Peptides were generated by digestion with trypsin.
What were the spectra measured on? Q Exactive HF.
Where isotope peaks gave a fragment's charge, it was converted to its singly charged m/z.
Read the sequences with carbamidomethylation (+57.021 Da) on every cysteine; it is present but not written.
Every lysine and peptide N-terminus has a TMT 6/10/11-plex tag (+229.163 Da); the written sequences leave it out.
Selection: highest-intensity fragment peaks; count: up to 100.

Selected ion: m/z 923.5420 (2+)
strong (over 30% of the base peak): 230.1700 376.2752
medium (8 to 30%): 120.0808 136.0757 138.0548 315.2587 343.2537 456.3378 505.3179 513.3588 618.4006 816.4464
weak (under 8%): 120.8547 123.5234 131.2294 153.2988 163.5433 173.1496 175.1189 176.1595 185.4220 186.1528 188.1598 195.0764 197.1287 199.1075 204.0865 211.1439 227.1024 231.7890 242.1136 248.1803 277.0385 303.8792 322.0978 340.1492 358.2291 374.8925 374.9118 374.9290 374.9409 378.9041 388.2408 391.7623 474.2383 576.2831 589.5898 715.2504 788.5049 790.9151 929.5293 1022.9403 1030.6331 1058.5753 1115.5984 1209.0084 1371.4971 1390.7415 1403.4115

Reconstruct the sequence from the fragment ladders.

With m/z 923.5420 and charge 2+, the precursor has a neutral mass of 1845.069 Da.

From the C-terminus, the y series, with water plus one proton (19.018) as its origin:
y1 376.2752: +357.2574 = K(+229.16)
y2 505.3179: +129.0427 = E
y3 618.4006: +113.0827 = L/I
y5 788.5049: +170.1043 = a gap that fits A + V, or G + L/I (order open)
y7 1030.6331: +242.1282 = a gap that fits E + L/I (order open)
y? 1390.7415: +360.1084 = an open gap
From the last y ion up to MH+: 455.34 = possibly L/I + L/I, after taking off the terminal +229.16

b ladder (N-terminus first), start = proton (1.007):
b1 343.2537: +342.2464 = L/I with the terminal +229.16
b2 456.3378: +113.0841 = L/I
b3 513.3588: +57.0210 = G
b? 816.4464: +303.0876 = an open gap
b? 929.5293: +113.0829 = L/I
b? 1058.5753: +129.0460 = E
b? 1115.5984: +57.0231 = G

Given the precursor mass, the b ion at 1115.5984 and the y ion at 618.4006 break bonds that are 113.08 apart: L/I

Combined: LLG[gap 303.0876]LEGLLEK. These steps give only the mass of each gap. Leu and Ile weigh the same, so both are written L.

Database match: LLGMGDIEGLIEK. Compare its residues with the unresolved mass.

MGD accounts for the 303.0876 gap (calc. 303.089).
Total: 1845.069 Da calculated, 1845.069 Da from the precursor.

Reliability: confident
Peak annotations: 230.1700 [whole tag] | 315.2587 [a1] | 343.2537 [b1] | 376.2752 [y1] | 456.3378 [b2] | 505.3179 [y2] | 513.3588 [b3] | 618.4006 [y3] | 788.5049 [y5] | 816.4464 [b6] | 929.5293 [b7] | 1030.6331 [y7] | 1058.5753 [b8] | 1115.5984 [b9] | 1390.7415 [y11]